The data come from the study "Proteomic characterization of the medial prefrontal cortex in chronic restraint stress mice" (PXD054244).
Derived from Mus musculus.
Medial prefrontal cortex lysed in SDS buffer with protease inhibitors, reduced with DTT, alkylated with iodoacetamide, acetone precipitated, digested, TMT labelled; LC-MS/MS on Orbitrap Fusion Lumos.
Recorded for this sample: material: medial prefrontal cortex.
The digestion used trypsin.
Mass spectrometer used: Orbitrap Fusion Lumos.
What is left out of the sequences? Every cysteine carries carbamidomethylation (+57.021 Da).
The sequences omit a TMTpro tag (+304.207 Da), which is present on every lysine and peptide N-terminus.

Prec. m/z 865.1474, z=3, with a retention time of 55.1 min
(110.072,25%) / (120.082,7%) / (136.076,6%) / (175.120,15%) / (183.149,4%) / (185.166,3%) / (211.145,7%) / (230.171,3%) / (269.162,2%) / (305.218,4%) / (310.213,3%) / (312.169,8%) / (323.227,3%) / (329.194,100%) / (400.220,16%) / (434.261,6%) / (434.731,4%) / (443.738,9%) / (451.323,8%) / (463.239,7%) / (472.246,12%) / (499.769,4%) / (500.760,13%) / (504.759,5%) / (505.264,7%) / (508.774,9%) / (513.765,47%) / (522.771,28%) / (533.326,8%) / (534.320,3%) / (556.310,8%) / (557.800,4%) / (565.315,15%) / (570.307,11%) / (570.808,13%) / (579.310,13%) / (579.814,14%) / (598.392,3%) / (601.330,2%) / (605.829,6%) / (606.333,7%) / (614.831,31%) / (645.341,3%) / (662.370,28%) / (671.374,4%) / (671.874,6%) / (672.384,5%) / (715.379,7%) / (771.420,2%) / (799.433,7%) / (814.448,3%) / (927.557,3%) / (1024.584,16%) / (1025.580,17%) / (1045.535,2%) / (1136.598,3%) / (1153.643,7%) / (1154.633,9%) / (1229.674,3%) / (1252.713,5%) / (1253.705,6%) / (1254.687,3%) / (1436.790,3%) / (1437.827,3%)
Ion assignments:
  175.120 y1 +R
  329.194 y3 +PG
  715.379 y7
  814.448 y8 +V
  1024.584 y10 +PL
  1153.643 y11 +E
  1252.713 y12 +V
  434.261 b1 +E
  533.326 b2 +V
  662.370 b3 +E
  799.433 b4 +H
  400.220 b4++
  443.738 b5++ +S
  472.246 b6++ +G
  522.771 b7++ +T
  579.310 b8++ +L
  614.831 b9++ +A
  671.374 b10++ +L
  312.169 y3-NH3
  1136.598 y11-NH3
  434.731 b5-H2O++
  463.239 b6-H2O++
  513.765 b7-H2O++
  570.307 b8-H2O++
  605.829 b9-H2O++
  183.149 PL-CO internal
  211.145 PL internal
  310.213 PLV internal
  110.072 H immonium
  305.218 cleaved tag
  570.808 b8-H2O++ isotope
  579.814 b8++ isotope
  606.333 b9-H2O++ isotope
  1025.580 y10 isotope
Proposed peptide: EVEHSGTLALVEPLVASLDPGR
Reliability: near certain, 99%
Runners-up: none in contention
PTMs: only the fixed ones
Calculated mass: 2592.4084 Da
Mass error: +4.6 ppm
Share of listed intensity explained: 76%
Bonds covered: 16 of 21
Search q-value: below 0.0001
Taxon: Mus musculus
Order not fixed by the main ion series: P13-L14, A16-D19, P20-G21